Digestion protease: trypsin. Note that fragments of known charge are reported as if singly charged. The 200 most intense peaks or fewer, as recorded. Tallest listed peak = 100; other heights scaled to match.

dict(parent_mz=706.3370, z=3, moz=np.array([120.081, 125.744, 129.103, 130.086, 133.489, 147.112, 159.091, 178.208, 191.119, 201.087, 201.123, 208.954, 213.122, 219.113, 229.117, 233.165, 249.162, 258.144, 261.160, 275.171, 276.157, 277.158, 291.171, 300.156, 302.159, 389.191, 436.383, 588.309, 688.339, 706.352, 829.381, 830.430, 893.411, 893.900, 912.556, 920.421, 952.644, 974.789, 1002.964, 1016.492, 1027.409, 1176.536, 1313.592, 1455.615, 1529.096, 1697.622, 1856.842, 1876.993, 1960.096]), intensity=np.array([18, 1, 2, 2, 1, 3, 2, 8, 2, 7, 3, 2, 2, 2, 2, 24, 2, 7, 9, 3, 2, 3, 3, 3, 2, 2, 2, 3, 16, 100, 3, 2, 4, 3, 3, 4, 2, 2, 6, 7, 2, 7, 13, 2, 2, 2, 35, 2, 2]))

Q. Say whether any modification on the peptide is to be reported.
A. Yes, this peptide carries carbamidomethylation on C9.

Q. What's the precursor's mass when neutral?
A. (m/z − 1.00728) × 3 = 2115.989 Da.

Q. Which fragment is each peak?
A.
147.11,y1 +K
275.17,y2 +Q
588.31,y5 +NAQ
830.43,y7 +LE
1016.49,y9 +GE
1176.54,y10 +C[Carbamidomethyl]
1313.59,y11 +H
893.41,y15 2+
1856.84,y16 +A
261.16,b2 +LF
129.10,y1-H2O
130.09,y1-NH3
258.14,y2-NH3
920.42,y16-NH3 2+
233.17,a2
191.12,internal FA-CO
201.09,internal AE
219.11,internal FA
300.16,internal GEL
120.08,imm. F

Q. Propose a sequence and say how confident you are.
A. LFAELTEHC[Carbamidomethyl]GELENAQQK
Confidence in the match: 0.99
Other possibilities: nothing close